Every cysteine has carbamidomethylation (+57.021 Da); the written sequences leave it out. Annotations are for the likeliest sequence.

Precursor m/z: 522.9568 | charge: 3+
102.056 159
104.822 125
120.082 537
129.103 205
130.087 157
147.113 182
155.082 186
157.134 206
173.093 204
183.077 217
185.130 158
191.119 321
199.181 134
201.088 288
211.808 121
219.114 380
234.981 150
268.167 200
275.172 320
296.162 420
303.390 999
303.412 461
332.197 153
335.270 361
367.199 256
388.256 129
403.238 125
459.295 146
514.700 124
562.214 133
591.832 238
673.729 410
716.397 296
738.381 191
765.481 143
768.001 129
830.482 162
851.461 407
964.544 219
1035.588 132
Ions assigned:
102.056,a_1+
120.082,imm(F)
129.103,y_1-H2O+
130.087,y_1-NH3+
147.113,y_1+
157.134,int(AL-CO)
173.093,a_2+
183.077,b_2-H2O+
185.130,int(AL)
191.119,int(AF-CO)
201.088,b_2+
219.114,int(AF)
275.172,y_3+
296.162,b_3-H2O+
332.197,int(LAF)
367.199,b_4-H2O+
388.256,y_4+
403.238,int(ALAF)
459.295,y_5+
591.832,y_11++
716.397,b_7+
738.381,y_7+
851.461,y_8+
964.544,y_9+
1035.588,y_10+
Rank 1: EALAFAILEQALGAK, carrying a sodium ion in place of a proton (+21.982 Da) at an undetermined site (90%)
Protein's organism: Drosophila melanogaster
Measured neutral mass: 1565.849 Da

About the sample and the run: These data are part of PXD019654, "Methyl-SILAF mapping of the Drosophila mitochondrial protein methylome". Species sampled: Drosophila melanogaster. Digestion: trypsin. Fragmented by HCD.